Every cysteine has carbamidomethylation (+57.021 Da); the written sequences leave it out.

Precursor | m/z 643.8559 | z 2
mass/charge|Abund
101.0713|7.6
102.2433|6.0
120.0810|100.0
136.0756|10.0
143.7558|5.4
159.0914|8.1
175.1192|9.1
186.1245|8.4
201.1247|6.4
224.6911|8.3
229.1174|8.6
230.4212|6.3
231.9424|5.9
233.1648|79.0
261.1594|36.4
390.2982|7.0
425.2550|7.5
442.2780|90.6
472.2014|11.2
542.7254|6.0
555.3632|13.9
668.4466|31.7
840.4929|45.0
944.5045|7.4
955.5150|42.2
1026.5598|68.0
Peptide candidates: {"LFADGDLIPLGR": "99%"}
Modifications: none
Formula: C59H95N15O17
Precursor mass error: -4.5 ppm
Matched intensity: 85%
Bonds covered: 7 of 11
From protein: Ferrochelatase (BJF96_g8558, A0A2J8DS59)
Protein positions: 79-90
Protein's organism: Verticillium dahliae
Fragment annotation: 120.0810 [immonium F], 442.2780 [y4], 233.1648 [a2], 1026.5598 [y10], 840.4929 [y8], 955.5150 [y9], 261.1594 [b2], 668.4466 [y6], 555.3632 [y5], 175.1192 [y1], 229.1174 [internal DL], 425.2550 [y4-NH3], 201.1247 [internal DL-CO]

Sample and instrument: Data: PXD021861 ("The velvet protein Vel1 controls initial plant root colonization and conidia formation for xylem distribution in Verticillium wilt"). The sample derives from Verticillium dahliae JR2. The study characterises the four velvet proteins of the plant-pathogenic fungus Verticillium dahliae (Vel1, Vel2, Vel3, Vos1) in development, secondary metabolism and tomato infection. For the proteomics part, GFP-tagged velvet proteins were affinity-purified from vegetative mycelium with GFP-Trap beads and compared with free GFP and wild-type controls to find interaction partners. Recorded for this sample: strain: JR2; material: mycelium; medium: potato dextrose medium; time: 72 h growth; extract: GFP-Trap affinity pull-down. For digestion, trypsin was used. Spectra were acquired on Q Exactive HF. The peak lists were processed by MaxQuant, which moves fragments of known charge to their 1+ m/z.